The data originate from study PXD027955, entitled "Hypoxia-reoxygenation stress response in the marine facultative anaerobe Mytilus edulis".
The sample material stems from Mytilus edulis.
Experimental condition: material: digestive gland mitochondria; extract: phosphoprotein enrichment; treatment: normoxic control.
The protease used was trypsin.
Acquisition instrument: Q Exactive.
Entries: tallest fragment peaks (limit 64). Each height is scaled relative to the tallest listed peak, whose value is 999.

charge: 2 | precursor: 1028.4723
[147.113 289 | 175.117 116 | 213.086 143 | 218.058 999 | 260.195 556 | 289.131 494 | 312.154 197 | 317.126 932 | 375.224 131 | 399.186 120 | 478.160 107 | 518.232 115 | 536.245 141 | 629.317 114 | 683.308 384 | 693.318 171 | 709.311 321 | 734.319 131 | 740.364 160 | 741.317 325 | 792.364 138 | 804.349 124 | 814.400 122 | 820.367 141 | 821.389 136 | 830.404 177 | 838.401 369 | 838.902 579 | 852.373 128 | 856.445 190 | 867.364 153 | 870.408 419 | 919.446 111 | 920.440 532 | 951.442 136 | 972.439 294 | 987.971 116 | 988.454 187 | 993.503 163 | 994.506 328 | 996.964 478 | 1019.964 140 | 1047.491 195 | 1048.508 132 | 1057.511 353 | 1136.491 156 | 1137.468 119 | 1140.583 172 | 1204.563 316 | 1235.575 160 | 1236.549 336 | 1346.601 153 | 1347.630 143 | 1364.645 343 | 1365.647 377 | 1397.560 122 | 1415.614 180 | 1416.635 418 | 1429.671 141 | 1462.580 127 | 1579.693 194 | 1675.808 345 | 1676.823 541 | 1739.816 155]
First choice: C[+57.0215]GVPDVSHFHVQGNM[+15.9949]DIK
Est. probability: 99%
Modifications: carbamidomethylation on C1 and oxidation on M15 | Molecular formula: C87H134N26O28S2 | Precursor error: -0.1 ppm | Share of listed intensity explained: 53% | Bond coverage: 10 of 17 | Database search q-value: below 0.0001 | Precursor neutral mass: 2054.930 Da | Stretches of unproven order: C1-G2, P4-H8, G13-M15
Marked peaks: 147.113 (y1); 218.058 (b2); 260.195 (y2); 289.131 (a3); 312.154 (int. VPD); 317.126 (b3); 375.224 (y3); 399.186 (int. PDVS); 536.245 (int. PDVSH); 683.308 (int. PDVSHF); 693.318 (y6); 804.349 (y7-NH3); 821.389 (y7); 852.373 (b8); 856.445 (y8-CH4SO); 870.408 (y15++); 920.440 (y8); 993.503 (y9-CH4SO); 1019.964 (prec-NH3++); 1057.511 (y9); 1136.491 (b10); 1140.583 (y10-CH4SO); 1204.563 (y10); 1235.575 (b11); 1346.601 (b12-NH3); 1675.808 (y15-CH4SO); 1676.823 (y15-CH4SO M+1); 1739.816 (y15)